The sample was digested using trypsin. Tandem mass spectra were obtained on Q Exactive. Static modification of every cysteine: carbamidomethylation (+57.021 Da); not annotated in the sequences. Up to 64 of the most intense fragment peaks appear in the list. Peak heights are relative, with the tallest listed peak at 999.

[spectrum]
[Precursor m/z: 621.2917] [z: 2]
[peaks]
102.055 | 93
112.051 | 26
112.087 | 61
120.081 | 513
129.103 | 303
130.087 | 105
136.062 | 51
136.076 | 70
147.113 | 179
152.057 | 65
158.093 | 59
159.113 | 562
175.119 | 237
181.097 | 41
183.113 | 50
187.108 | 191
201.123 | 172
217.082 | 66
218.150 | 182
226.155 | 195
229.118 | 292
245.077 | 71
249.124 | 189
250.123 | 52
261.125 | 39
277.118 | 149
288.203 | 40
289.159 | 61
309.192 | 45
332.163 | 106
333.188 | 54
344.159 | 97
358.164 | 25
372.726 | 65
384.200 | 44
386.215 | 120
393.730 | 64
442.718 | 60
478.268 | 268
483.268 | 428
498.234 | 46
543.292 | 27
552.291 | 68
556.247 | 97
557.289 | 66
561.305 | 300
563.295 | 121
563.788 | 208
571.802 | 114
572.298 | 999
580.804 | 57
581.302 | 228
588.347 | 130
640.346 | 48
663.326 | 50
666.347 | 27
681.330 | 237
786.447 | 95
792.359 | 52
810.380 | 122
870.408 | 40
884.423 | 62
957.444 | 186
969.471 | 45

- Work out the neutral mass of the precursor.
  By the relation M = (m/z − 1.00728) × 2, M is 1240.569 Da.

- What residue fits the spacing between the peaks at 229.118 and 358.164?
  The distance between the peaks is 129.046, which fits the residue mass of glutamate (E), 129.043.

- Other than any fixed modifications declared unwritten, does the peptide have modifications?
  The answer is yes: phosphorylation on T6.

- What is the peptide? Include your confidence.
  IDEPKT[+79.9663]PYAK
Confidence in the match: secure
Not ruled out: nothing close

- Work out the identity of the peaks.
  102.055 is imm E, 129.103 is y1-H2O, 130.087 is y1-NH3, 136.076 is imm Y, 147.113 is y1, 201.123 is a2, 218.150 is y2, 229.118 is b2, 332.163 is internal-PYA, 358.164 is b3, 393.730 is y7-H3PO4++, 442.718 is y7++, 478.268 is y4, 498.234 is y8-H2O++, 556.247 is y9-NH3++, 561.305 is y5-H3PO4, 572.298 is prec-H3PO4++, 666.347 is b6-H3PO4, 786.447 is y7-H3PO4, 884.423 is y7

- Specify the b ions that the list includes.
  b2 and b3.

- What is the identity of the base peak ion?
  m/z: 572.298 | Ion: prec-H3PO4++ | Description: the whole peptide after loss of phosphoric acid

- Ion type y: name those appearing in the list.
  y1, y2, y4 and y7.

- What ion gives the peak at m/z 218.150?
  Ion: y2. m/z: 218.150. Corresponds to the last 2 residues (AK), charge 1+.